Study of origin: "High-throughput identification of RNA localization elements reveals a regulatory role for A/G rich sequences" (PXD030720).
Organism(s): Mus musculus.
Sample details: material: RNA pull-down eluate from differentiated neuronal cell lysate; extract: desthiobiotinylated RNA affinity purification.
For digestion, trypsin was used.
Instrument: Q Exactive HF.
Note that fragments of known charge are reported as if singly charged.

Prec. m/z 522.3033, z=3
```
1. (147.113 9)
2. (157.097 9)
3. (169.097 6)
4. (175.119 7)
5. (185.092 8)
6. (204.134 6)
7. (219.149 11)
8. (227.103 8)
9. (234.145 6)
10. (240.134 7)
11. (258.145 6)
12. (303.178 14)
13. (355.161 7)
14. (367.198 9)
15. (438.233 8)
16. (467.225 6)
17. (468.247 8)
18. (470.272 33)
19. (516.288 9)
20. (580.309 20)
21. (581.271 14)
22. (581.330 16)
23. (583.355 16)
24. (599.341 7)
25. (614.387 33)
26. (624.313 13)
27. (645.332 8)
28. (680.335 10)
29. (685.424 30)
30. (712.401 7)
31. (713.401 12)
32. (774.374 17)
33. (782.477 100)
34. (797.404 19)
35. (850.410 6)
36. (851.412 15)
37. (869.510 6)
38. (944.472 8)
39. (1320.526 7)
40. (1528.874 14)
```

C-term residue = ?
Residue: lysine (K).

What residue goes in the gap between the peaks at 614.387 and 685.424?
Spacing 71.037 -> alanine (A), residue mass 71.037.

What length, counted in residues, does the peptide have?
Residues: 15.

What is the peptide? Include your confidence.
  EKDLLPSPAGPILSK - 0.99

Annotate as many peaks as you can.
mz,ion
147.113,y1
157.097,internal PS-CO
169.097,internal PA
185.092,internal PS
234.145,y2
240.134,b2-H2O
258.145,b2
355.161,b3-H2O
468.247,b4-H2O
581.330,b5-H2O
599.341,b5
614.387,y6
685.424,y7
782.477,y8
869.510,y9